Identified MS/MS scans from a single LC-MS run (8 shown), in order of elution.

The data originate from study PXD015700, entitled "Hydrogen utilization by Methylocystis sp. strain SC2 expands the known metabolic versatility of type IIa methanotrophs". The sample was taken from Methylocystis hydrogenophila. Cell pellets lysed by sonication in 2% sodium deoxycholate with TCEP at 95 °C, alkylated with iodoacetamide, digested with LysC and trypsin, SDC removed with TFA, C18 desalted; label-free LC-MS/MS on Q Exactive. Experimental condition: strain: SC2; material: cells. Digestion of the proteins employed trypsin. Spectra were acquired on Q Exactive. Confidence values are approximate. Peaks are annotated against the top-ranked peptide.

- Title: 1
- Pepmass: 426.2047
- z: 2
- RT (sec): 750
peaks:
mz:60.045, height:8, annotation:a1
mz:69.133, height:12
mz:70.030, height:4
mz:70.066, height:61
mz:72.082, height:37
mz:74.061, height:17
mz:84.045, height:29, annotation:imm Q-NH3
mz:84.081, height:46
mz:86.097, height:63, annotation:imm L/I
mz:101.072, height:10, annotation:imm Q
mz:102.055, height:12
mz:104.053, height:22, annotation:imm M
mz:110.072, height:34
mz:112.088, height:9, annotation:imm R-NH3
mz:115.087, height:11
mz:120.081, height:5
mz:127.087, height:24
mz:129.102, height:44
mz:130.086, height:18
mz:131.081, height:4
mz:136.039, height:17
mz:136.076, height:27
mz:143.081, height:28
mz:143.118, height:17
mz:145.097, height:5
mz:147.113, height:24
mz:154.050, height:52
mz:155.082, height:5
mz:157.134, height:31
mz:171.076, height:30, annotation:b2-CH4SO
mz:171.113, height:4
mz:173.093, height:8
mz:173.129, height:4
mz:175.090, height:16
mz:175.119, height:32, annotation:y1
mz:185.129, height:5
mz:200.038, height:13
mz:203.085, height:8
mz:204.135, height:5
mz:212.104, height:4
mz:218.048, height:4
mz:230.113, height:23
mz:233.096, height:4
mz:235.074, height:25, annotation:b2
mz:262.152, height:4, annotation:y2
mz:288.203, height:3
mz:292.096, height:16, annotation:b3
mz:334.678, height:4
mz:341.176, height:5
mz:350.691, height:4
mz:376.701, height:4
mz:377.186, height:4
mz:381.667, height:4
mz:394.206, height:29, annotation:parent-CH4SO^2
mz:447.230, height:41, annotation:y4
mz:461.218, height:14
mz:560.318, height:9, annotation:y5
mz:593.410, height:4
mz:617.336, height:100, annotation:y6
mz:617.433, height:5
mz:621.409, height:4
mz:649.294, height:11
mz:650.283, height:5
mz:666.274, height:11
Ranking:
  SM(+15.99)GLGQSR (99%)
Formula: C32H58N12O13S
Monoisotopic mass: 850.3967 Da
Matched intensity: 37%
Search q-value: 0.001
Observed mass: 850.395 Da

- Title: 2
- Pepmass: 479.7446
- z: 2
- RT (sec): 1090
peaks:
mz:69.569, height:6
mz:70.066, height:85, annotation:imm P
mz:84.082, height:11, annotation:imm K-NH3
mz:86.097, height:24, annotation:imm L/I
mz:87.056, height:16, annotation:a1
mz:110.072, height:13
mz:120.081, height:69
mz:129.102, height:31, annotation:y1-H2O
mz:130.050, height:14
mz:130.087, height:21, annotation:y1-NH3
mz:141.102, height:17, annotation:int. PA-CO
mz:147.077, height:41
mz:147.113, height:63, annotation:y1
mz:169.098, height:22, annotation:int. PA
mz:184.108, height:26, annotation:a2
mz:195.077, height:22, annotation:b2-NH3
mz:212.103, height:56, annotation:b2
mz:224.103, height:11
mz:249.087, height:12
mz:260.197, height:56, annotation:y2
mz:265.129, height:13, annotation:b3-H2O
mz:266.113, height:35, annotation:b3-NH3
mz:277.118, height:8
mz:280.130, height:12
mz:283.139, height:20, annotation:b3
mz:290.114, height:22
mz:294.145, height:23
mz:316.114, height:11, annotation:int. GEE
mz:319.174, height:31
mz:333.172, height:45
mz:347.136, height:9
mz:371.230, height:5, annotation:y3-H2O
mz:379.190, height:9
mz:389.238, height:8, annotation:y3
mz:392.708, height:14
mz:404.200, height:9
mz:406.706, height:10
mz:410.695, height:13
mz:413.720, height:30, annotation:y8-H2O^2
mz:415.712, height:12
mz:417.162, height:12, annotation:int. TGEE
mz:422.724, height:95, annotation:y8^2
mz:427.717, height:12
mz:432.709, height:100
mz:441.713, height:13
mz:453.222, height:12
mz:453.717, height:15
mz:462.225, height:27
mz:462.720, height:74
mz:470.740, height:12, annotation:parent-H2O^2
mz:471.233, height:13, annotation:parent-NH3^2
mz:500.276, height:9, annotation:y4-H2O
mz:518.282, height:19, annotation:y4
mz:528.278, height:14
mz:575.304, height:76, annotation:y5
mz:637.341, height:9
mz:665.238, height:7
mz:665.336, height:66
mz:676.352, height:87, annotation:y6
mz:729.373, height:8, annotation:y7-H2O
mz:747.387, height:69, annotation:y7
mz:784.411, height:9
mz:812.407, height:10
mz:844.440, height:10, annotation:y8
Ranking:
  NPATGEEIK (99%)
Formula: C40H67N11O16
Monoisotopic mass: 957.4767 Da
Matched intensity: 57%
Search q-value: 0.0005
Observed mass: 957.475 Da

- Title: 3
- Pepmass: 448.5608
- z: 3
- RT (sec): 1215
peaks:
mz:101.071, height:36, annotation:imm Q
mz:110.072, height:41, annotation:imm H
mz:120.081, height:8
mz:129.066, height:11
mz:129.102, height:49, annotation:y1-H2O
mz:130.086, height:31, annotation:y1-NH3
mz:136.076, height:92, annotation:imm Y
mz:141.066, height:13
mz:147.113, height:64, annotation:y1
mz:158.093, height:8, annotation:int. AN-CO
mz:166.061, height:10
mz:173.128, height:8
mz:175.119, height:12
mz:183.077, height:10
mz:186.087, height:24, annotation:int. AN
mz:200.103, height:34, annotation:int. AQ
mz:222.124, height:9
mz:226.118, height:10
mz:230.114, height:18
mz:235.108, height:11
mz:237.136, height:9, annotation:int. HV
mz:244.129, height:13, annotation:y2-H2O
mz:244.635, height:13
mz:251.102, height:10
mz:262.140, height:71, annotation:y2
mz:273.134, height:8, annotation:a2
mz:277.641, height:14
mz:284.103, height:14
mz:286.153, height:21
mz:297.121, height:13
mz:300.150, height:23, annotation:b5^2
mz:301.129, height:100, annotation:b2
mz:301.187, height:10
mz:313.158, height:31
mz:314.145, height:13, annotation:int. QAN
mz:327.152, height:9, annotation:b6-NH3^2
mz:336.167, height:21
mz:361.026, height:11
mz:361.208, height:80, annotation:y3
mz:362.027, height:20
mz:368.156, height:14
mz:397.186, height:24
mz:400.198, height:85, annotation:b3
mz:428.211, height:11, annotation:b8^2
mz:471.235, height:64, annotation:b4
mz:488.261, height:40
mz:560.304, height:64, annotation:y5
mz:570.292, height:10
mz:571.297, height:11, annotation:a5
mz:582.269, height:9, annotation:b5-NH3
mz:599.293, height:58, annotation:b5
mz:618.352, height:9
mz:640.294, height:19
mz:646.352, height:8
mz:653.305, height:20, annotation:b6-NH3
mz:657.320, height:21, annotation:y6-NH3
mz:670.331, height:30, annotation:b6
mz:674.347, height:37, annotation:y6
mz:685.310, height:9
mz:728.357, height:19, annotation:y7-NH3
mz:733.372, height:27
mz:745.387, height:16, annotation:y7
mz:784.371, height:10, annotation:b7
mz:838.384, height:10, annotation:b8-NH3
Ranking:
  YHVAQANAQVDK (99%)
Formula: C58H90N18O19
Monoisotopic mass: 1342.6630 Da
Matched intensity: 72%
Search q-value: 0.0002
Protein match: DNA-directed RNA polymerase subunit beta (rpoB, A0ABX6EIZ4)
Observed mass: 1342.661 Da

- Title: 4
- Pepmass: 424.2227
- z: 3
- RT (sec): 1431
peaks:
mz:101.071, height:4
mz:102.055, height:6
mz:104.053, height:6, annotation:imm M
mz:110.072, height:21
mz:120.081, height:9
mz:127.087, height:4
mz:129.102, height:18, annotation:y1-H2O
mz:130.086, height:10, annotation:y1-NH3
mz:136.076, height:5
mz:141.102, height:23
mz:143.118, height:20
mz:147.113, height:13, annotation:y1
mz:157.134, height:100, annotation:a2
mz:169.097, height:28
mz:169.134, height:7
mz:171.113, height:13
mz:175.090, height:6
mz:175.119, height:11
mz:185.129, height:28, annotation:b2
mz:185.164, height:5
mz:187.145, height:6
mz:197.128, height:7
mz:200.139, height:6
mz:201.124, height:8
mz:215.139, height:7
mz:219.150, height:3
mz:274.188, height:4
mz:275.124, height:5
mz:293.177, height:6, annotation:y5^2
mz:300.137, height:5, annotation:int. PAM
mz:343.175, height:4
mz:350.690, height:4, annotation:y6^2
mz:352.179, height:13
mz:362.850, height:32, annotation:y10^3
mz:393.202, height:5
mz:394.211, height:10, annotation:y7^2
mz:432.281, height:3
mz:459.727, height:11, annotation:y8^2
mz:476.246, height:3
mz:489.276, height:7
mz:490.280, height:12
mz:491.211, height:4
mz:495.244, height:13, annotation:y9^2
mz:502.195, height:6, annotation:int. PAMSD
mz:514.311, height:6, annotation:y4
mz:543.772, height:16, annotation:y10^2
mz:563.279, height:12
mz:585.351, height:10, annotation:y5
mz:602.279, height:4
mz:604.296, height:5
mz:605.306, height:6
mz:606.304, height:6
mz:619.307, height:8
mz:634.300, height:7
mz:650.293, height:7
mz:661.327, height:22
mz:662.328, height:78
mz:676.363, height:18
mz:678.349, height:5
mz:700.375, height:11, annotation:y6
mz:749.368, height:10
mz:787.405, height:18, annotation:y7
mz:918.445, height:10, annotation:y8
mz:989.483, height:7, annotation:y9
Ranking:
  LAPAMSDANRPK (99%)
Formula: C53H91N17O17S
Monoisotopic mass: 1269.6500 Da
Matched intensity: 43%
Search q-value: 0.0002
Observed mass: 1269.646 Da

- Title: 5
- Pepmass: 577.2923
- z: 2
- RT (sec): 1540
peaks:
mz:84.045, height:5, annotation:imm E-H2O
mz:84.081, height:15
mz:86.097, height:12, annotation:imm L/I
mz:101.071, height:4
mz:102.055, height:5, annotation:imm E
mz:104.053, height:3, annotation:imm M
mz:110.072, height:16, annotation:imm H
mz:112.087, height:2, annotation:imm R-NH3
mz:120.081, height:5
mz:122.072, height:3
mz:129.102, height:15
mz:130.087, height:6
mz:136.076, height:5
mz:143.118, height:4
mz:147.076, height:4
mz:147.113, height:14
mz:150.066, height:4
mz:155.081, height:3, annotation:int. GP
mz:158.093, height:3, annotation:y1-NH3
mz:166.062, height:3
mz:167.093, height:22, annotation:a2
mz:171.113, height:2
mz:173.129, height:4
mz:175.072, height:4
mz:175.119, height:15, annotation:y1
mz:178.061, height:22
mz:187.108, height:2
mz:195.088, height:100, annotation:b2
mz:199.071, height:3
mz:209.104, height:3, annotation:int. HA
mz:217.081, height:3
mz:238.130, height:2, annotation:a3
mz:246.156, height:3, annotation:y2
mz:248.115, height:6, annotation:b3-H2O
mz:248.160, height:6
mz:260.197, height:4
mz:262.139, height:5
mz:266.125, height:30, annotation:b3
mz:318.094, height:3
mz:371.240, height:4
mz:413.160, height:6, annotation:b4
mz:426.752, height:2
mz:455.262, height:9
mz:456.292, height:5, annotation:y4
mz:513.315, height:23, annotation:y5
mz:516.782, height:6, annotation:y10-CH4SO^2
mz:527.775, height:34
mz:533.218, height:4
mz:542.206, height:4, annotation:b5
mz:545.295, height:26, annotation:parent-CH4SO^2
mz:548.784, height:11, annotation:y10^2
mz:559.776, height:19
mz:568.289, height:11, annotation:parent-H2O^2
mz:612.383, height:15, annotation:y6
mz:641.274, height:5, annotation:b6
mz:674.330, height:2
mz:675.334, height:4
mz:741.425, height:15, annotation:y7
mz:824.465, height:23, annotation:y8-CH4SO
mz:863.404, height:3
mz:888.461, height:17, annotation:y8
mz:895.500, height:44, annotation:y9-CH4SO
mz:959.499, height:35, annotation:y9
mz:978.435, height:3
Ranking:
  GHAM(+15.99)EVGPLAR (99%)
Formula: C48H80N16O15S
Monoisotopic mass: 1152.5710 Da
Matched intensity: 68%
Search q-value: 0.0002
Observed mass: 1152.570 Da

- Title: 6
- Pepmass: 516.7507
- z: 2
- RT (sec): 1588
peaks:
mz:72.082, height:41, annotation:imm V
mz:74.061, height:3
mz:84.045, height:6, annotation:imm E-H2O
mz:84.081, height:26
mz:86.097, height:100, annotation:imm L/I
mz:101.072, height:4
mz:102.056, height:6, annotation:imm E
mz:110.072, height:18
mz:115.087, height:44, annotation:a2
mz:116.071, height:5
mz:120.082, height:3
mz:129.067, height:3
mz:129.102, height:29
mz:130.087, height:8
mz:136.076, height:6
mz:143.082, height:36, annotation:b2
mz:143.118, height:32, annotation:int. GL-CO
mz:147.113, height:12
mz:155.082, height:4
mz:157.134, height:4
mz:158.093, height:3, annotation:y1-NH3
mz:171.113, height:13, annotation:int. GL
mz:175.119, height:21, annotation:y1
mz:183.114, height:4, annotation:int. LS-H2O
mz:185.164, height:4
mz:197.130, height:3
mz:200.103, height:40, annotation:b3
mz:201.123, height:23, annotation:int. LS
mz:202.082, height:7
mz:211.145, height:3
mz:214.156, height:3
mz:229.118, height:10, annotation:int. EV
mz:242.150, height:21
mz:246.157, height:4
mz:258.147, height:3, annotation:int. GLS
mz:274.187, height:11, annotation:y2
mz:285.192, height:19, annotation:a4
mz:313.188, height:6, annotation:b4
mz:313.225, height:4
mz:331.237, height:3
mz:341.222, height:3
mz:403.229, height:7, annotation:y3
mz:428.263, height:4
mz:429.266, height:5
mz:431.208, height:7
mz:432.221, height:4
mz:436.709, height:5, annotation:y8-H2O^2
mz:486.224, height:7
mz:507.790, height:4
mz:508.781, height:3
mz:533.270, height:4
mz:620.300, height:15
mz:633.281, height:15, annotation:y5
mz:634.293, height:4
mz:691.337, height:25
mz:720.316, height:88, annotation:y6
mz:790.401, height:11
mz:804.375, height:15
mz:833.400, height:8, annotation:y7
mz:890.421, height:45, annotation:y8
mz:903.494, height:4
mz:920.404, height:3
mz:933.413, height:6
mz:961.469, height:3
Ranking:
  AAGLSDDEVR (99%)
Formula: C41H69N13O18
Monoisotopic mass: 1031.4884 Da
Matched intensity: 66%
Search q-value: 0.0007
Observed mass: 1031.487 Da
Looks chimeric with: AGLVASTGEAR/2 at m/z 516.28, with b2 129.067 | b3 242.150 | y2 246.157 | y4 432.221 | y5 533.270 | y6 620.300 | y7 691.337 | y8 790.401 | y9 903.494

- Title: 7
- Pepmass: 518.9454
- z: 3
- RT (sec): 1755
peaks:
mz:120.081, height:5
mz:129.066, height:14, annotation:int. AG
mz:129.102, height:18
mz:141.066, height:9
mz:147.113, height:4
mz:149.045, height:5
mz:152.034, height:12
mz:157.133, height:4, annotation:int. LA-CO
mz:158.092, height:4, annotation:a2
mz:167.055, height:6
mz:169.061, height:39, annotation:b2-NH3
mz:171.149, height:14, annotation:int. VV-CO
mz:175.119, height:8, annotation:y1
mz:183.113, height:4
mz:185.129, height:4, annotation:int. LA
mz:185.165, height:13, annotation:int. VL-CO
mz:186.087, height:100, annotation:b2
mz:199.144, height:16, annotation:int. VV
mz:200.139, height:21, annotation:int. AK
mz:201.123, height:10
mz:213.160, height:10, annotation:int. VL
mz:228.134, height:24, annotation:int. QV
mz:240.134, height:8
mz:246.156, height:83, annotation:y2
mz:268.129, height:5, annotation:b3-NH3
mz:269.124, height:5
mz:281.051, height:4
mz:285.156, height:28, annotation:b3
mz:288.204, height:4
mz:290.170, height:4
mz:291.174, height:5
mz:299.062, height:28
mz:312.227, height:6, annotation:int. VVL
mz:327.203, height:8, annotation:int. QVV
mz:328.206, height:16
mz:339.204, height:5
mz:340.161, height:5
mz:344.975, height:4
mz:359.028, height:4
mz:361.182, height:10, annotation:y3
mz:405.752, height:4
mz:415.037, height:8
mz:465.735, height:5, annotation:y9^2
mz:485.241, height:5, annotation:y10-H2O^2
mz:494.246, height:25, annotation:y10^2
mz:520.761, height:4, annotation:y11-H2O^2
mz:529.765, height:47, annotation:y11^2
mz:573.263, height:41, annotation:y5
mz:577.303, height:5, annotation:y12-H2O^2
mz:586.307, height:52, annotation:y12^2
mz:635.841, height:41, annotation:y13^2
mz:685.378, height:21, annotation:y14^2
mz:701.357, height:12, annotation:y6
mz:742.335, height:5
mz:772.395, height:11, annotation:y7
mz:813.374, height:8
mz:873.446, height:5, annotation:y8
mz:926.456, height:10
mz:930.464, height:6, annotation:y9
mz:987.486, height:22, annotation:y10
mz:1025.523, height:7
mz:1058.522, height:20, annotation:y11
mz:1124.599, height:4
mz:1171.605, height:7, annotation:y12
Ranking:
  GQVVLAGGTAKPDDAR (99%)
Formula: C65H111N21O23
Monoisotopic mass: 1553.8162 Da
Matched intensity: 78%
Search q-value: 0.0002
Protein match: DUF1794 domain-containing protein (EHO51_00285, A0A3G8M8V8)
Observed mass: 1553.814 Da

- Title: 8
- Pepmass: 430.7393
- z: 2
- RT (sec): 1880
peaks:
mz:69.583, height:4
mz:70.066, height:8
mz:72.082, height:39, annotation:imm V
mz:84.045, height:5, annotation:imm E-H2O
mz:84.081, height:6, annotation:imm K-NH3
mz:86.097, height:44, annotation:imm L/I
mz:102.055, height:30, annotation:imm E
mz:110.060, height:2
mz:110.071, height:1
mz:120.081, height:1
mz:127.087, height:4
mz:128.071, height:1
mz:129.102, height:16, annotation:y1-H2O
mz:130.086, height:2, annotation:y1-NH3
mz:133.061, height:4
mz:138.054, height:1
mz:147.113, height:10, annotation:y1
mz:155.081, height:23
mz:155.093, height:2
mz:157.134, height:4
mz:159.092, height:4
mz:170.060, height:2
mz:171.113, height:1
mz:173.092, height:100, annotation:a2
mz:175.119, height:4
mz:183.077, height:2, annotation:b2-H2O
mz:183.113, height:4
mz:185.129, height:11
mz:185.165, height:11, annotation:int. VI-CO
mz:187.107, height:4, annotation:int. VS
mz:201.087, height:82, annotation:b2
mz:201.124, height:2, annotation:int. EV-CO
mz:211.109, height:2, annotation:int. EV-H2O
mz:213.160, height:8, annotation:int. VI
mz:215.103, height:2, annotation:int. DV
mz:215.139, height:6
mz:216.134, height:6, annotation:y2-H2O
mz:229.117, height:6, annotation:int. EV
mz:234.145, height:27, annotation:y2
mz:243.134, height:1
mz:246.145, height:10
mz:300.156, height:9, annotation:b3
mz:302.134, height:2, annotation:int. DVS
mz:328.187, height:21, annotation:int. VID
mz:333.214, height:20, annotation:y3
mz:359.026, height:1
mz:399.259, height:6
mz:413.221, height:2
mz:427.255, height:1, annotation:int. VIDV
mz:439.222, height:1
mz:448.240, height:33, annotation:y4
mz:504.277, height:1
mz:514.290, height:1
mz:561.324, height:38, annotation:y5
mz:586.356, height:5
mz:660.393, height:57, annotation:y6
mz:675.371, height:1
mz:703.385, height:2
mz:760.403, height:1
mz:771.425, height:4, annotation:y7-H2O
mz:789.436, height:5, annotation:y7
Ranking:
  AEVIDVSK (99%)
Formula: C37H65N9O14
Monoisotopic mass: 859.4651 Da
Matched intensity: 83%
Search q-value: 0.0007
Observed mass: 859.464 Da